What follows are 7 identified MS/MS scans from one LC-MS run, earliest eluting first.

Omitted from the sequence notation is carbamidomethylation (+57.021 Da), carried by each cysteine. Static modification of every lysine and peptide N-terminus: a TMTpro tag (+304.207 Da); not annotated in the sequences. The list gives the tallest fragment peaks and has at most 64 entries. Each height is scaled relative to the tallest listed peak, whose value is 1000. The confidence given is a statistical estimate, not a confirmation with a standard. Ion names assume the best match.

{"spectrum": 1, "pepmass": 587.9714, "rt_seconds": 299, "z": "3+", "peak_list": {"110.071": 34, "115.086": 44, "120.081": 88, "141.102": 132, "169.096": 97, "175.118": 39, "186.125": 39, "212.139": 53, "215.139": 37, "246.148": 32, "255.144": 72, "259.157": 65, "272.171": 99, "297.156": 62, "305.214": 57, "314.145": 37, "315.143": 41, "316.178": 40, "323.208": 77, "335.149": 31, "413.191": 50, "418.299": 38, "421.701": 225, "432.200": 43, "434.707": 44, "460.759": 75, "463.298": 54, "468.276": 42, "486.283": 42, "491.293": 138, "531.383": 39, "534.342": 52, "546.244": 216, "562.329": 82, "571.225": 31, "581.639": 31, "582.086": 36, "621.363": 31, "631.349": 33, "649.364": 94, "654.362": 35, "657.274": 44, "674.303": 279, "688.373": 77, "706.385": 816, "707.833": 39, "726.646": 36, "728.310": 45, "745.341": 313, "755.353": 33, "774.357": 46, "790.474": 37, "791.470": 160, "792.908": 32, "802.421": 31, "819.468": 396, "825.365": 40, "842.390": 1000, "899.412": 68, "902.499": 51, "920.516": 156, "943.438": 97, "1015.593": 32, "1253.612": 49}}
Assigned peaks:
m/z 175.118: y1
m/z 272.171: y2
m/z 432.200: y3
m/z 546.244: y4
m/z 674.303: y5
m/z 745.341: y6
m/z 842.390: y7
m/z 421.701: y7^2
m/z 943.438: y8
m/z 491.293: b1
m/z 562.329: b2
m/z 649.364: b3
m/z 706.385: b4
m/z 819.468: b5
m/z 920.516: b6
m/z 255.144: y2-NH3
m/z 657.274: y5-NH3
m/z 728.310: y6-NH3
m/z 825.365: y7-NH3
m/z 413.191: y7-NH3^2
m/z 1253.612: y12-H2O
m/z 631.349: b3-H2O
m/z 688.373: b4-H2O
m/z 902.499: b6-H2O
m/z 463.298: a1
m/z 534.342: a2
m/z 621.363: a3
m/z 791.470: a5
m/z 141.102: int. PA-CO
m/z 169.096: int. PA
m/z 215.139: int. LT
m/z 297.156: int. PAQ
m/z 314.145: int. AQN
m/z 571.225: int. PAQNC
m/z 305.214: tag ion
Call: WASGLTPAQNCPR
Confidence in the match: 0.99
Theoretical neutral mass: 1760.8953 Da | Protein: Tapasin (TAPBP, O15533) | Order taken from the database: none

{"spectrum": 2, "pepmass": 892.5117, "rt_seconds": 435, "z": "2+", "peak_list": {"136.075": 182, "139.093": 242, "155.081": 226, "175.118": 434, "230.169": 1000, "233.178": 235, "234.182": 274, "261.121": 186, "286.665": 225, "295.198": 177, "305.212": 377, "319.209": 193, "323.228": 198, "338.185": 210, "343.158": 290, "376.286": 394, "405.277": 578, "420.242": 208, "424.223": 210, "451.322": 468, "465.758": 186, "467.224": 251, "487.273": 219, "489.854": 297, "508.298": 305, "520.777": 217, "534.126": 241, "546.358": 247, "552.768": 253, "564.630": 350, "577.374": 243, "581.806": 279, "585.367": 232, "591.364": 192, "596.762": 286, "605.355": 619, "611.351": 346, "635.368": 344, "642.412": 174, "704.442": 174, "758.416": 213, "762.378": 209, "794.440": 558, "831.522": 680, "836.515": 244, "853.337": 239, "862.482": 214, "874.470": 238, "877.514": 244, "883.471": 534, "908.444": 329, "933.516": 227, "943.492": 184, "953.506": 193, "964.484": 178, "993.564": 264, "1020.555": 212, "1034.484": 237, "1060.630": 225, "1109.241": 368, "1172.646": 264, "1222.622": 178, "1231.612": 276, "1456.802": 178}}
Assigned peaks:
m/z 451.322: y1
m/z 611.351: y2
m/z 953.506: y5
m/z 605.355: b3
m/z 831.522: b5
m/z 376.286: a1
m/z 577.374: a3
Call: VNSIIIDNCK
Confidence in the match: 0.90
Theoretical neutral mass: 1783.0159 Da | Protein: Adenylyl cyclase-associated protein 2 (CAP2, P40123) | Order taken from the database: V1-S3, I6-N8

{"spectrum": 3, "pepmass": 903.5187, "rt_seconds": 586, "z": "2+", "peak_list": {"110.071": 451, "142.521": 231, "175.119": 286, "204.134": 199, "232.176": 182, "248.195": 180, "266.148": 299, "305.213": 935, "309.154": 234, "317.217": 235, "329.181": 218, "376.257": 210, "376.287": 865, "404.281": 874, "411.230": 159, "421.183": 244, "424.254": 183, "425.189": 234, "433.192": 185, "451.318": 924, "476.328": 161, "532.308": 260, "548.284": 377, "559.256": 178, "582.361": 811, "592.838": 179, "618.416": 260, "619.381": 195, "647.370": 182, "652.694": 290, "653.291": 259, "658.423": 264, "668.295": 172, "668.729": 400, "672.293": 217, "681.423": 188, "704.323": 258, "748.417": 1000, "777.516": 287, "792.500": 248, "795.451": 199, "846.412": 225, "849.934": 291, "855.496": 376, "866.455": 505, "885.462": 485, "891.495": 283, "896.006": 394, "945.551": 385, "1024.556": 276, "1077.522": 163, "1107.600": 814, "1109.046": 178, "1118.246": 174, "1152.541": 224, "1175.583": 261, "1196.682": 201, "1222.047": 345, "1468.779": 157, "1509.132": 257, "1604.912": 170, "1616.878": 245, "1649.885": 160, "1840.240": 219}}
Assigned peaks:
m/z 451.318: y1
m/z 582.361: y2
m/z 681.423: y3
m/z 945.551: y5
m/z 404.281: b1
m/z 619.381: b3
m/z 748.417: b4
m/z 1024.556: b6
m/z 1107.600: b7-H2O
m/z 376.287: a1
m/z 305.213: tag ion
Call: VTNELYTVMK
Confidence in the match: 0.99
Theoretical neutral mass: 1805.0254 Da | Protein: SLIT-ROBO Rho GTPase-activating protein 3 (SRGAP3, O43295) | Order taken from the database: T2-N3

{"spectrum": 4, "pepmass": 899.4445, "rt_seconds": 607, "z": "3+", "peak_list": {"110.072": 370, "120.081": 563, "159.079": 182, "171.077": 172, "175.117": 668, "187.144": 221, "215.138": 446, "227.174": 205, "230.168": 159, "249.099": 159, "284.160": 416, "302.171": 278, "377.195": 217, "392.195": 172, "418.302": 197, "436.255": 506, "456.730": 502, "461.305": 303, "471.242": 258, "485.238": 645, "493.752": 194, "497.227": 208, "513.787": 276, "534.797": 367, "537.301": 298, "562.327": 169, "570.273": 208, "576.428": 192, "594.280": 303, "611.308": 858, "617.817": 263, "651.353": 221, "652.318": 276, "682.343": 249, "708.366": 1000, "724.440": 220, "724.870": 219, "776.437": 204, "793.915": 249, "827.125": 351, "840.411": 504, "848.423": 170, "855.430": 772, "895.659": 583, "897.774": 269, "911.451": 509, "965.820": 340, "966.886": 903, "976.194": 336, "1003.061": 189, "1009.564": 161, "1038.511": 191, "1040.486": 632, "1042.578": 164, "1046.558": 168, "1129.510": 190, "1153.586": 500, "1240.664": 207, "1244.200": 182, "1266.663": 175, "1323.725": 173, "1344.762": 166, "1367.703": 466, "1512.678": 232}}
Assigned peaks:
m/z 175.117: y1
m/z 377.195: y3
m/z 611.308: y5
m/z 682.343: y6
m/z 840.411: y8
m/z 911.451: y9
m/z 1040.486: y10
m/z 1153.586: y11
m/z 1266.663: y12
m/z 1367.703: y13
m/z 436.255: b1
m/z 537.301: b2
m/z 651.353: b4
m/z 708.366: b5
m/z 855.430: b6
m/z 1129.510: b9
m/z 497.227: y4-NH3
m/z 594.280: y5-NH3
m/z 187.144: int. TL-CO
m/z 215.138: int. TL
m/z 227.174: int. LL
m/z 284.160: int. TVT-H2O
m/z 302.171: int. TVT
m/z 110.072: Imm-H
m/z 120.081: Imm-F
Call: MTGGGFGGCTVTLLEASAAPHAMR
Confidence in the match: 0.99
Theoretical neutral mass: 2695.3205 Da | Protein: Galactokinase (GALK1, P51570) | Order taken from the database: G7-C9, T10-V11, S17-A18, P20-H21, A22-M23

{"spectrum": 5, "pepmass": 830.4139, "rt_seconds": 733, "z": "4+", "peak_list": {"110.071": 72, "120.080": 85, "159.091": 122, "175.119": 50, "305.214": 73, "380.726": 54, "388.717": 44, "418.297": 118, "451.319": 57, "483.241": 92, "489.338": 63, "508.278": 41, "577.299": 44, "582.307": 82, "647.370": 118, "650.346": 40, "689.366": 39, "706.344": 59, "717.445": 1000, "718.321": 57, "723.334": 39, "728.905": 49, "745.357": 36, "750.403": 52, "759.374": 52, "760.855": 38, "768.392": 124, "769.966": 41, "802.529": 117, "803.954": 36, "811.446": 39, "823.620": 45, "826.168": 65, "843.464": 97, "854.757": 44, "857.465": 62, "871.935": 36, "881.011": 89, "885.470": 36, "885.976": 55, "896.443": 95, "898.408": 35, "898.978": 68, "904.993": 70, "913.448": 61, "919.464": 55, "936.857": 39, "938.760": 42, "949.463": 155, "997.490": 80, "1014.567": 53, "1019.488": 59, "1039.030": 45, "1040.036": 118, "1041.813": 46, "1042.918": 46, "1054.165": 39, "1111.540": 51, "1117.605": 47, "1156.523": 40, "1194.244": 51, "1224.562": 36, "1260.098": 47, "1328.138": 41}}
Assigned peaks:
m/z 175.119: y1
m/z 483.241: y4
m/z 582.307: y5
m/z 768.392: y6
m/z 896.443: y8
m/z 997.490: y9
m/z 1111.540: y10
m/z 418.297: b1
m/z 647.370: b3
m/z 728.905: b11^2
m/z 857.465: b13^2
m/z 1039.030: b16^2
m/z 1224.562: y11-H2O
m/z 1328.138: y24-NH3^2
m/z 898.978: b14-H2O^2
m/z 826.168: precursor-NH3^4
m/z 718.321: int. PAWTFD
m/z 110.071: Imm-H
m/z 120.080: Imm-F
m/z 159.091: Imm-W
m/z 305.214: tag ion
Call: LNDISAGDRIPAWTFDMNTGAWVNHGR
Confidence in the match: 0.90
Theoretical neutral mass: 3317.6325 Da | Protein: Protein FAM171B (FAM171B, Q6P995) | Order taken from the database: N2-D3, I4-P11, A12-W13, T14-D16, G20-A21, N24-G26

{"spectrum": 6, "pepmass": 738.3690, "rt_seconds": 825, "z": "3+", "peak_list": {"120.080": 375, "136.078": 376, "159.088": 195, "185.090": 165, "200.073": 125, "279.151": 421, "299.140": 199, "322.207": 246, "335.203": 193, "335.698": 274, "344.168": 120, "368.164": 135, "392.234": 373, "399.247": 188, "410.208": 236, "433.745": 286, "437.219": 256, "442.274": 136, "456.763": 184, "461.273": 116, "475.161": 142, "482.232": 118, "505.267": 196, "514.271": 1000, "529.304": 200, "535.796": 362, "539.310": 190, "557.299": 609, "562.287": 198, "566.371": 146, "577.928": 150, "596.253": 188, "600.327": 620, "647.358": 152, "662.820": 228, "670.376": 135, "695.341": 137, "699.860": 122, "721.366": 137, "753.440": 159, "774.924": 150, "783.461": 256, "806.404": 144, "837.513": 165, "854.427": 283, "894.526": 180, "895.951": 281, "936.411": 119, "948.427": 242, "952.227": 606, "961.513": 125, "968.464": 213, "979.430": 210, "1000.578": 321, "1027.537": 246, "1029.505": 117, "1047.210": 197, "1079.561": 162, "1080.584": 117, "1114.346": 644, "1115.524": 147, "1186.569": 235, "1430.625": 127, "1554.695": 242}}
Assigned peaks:
m/z 482.232: y4
m/z 854.427: y7
m/z 968.464: y8
m/z 1115.524: y9
m/z 1186.569: y10
m/z 1430.625: y12
m/z 557.299: b2
m/z 279.151: b2^2
m/z 670.376: b3
m/z 335.698: b3^2
m/z 783.461: b4
m/z 392.234: b4^2
m/z 456.763: b5^2
m/z 1027.537: b6
m/z 514.271: b6^2
m/z 596.253: y5-NH3
m/z 505.267: b6-H2O^2
m/z 1080.584: b7-H2O
m/z 529.304: a2
m/z 120.080: Imm-F
m/z 136.078: Imm-Y
Call: DHLLEDAFNQIMGYSR
Confidence in the match: 0.98
Theoretical neutral mass: 2212.0907 Da | Protein: E3 ubiquitin-protein ligase HECW2 (HECW2, Q9P2P5) | Order taken from the database: D1-H2, Q10-M12, G13-R16

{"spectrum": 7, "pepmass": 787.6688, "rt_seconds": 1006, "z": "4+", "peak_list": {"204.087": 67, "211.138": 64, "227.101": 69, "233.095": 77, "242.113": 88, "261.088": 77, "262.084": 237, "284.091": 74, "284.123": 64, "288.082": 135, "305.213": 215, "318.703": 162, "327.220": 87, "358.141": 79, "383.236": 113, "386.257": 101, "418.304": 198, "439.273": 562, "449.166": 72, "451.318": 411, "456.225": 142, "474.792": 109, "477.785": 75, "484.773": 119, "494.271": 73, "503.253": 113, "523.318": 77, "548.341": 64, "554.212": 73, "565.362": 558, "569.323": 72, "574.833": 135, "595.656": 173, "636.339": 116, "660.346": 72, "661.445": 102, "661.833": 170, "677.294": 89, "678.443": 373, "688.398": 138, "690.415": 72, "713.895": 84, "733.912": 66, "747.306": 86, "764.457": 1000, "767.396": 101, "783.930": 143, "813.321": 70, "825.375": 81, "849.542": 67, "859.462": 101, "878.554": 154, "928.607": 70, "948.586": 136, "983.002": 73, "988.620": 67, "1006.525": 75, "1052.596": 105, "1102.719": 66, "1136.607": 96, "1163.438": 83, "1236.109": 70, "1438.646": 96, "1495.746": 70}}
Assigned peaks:
m/z 451.318: y1
m/z 678.443: y3
m/z 1052.596: y6
m/z 733.912: y10^2
m/z 418.304: b1
m/z 565.362: b2
m/z 764.457: b4
m/z 948.586: b6
m/z 1495.746: b11
m/z 548.341: y2-NH3
m/z 574.833: y7-NH3^2
m/z 288.082: int. GDD
m/z 305.213: tag ion
Call: LFAQLAGDDMEVSATELM[Oxidation]NILNK
Confidence in the match: 0.90
Theoretical neutral mass: 3146.6489 Da | Protein: Calpain small subunit 1 (CAPNS1, P04632) | Order taken from the database: A3-Q4, L5-A6, G7-E11, V12-S13, A14-L17, M18-I20, L21-N22

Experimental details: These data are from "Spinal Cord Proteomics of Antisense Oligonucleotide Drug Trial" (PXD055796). Sample: Homo sapiens. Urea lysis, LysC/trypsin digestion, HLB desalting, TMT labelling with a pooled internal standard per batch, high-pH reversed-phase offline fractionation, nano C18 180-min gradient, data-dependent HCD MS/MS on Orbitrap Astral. Conditions of this sample: run type: fraction series; material: spinal cord tissue; extract: high-pH reversed-phase peptide fraction; fraction: 05. Proteins were digested with trypsin. Acquired on Orbitrap Astral with HCD.